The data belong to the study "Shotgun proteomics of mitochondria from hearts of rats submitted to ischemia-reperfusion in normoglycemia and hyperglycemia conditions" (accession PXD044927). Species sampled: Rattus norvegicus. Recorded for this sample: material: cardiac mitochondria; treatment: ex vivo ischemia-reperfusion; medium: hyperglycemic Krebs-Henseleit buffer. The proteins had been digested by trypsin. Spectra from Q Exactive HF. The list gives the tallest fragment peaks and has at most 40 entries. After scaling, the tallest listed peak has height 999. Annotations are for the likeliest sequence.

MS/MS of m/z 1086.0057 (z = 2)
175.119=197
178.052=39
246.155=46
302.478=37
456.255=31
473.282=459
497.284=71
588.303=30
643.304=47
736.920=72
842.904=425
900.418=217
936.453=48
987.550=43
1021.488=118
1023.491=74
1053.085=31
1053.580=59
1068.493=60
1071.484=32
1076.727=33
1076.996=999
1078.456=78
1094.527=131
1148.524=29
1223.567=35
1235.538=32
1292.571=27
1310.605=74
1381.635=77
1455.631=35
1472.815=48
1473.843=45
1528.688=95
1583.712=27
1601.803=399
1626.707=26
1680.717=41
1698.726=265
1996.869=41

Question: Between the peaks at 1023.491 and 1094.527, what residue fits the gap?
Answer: Between the peaks lies a gap of 71.036, matching alanine (A), for which the residue mass is 71.037.

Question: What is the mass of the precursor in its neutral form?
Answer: Neutral mass: 2169.997 Da; formula: (m/z − 1.00728) × 2.

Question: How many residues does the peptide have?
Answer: The peptide has 19 residues.

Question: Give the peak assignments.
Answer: y1 175.12, y2 246.16, y4 473.28, y5 588.30, y8 936.45, y9 1023.49, y10 1094.53, y11 1223.57, y12 1310.61, y13 1381.64, y14 1528.69, y15++ 842.90, y16++ 900.42, y18++ 1021.49, b5 643.30, b10 1148.52, b11 1235.54, b12 1292.57, b13 1455.63, b14 1583.71, b15 1698.73, b18 1996.87, y4-NH3 456.26, b15-H2O 1680.72, prec-H2O++ 1077.00

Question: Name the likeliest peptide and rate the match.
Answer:
* ELEDRFASEASGYQDNIAR	high

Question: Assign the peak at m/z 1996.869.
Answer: It is b18 at m/z 1996.869: the first 18 residues (ELEDRFASEASGYQDNIA), charge 1+.

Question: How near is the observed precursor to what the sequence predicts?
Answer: The deviation from the calculated m/z of 1086.0036 is +1.9 ppm.